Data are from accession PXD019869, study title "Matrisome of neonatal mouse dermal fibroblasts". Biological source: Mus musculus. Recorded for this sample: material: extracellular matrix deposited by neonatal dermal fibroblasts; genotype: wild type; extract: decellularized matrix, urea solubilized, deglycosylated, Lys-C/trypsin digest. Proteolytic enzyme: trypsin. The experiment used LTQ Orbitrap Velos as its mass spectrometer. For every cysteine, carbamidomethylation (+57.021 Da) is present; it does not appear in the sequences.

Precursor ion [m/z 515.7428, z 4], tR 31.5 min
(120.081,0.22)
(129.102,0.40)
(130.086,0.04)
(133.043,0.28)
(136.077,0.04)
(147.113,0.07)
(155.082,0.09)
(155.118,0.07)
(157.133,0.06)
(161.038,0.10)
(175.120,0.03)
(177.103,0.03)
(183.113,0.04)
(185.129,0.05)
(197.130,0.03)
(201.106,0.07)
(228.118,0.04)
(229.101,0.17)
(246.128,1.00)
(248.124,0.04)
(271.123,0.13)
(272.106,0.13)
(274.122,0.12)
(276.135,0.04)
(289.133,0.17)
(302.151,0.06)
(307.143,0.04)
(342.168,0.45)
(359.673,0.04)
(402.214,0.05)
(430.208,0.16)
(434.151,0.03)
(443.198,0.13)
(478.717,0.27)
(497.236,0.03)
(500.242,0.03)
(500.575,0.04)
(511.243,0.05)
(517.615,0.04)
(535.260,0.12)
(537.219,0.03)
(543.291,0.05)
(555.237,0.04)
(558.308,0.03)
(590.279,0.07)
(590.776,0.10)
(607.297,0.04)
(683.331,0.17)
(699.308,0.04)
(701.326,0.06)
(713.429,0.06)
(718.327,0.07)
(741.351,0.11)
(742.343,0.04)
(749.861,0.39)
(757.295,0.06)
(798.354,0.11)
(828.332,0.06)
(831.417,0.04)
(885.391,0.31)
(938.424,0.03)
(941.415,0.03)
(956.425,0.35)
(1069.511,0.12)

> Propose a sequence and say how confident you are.
1) CICKPGFQLASDGRYCK [very high]

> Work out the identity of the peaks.
imm(F) = 120.081; y1-H2O = 129.102; y1-NH3 = 130.086; a1 = 133.043; imm(Y) = 136.077; y1 = 147.113; internal PG = 155.082; internal LA-CO = 157.133; internal LA = 185.129; a2 = 246.128; b2 = 274.122; internal FQ = 276.135; y2-H2O = 289.133; internal PGF = 302.151; y2 = 307.143; y5 2+ = 342.168; internal ICK = 402.214; internal PGFQ = 430.208; b3 = 434.151; y7 2+ = 443.198; y8 2+ = 478.717; y13 3+ = 500.242; y13 3+ isotope = 500.575; parent-H2O 4+ = 511.243; y9 2+ = 535.260; internal PGFQL = 543.291; y10-H2O 2+ = 590.279; y10-NH3 2+ = 590.776; y5 = 683.331; y12 2+ = 701.326; y13-NH3 2+ = 741.351; y13 2+ = 749.861; y6 = 798.354; y7 = 885.391; y8-H2O = 938.424; y8 = 956.425; y9 = 1069.511

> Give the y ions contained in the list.
y1, y2, y5, y6, y7, y8, y9, y12 and y13.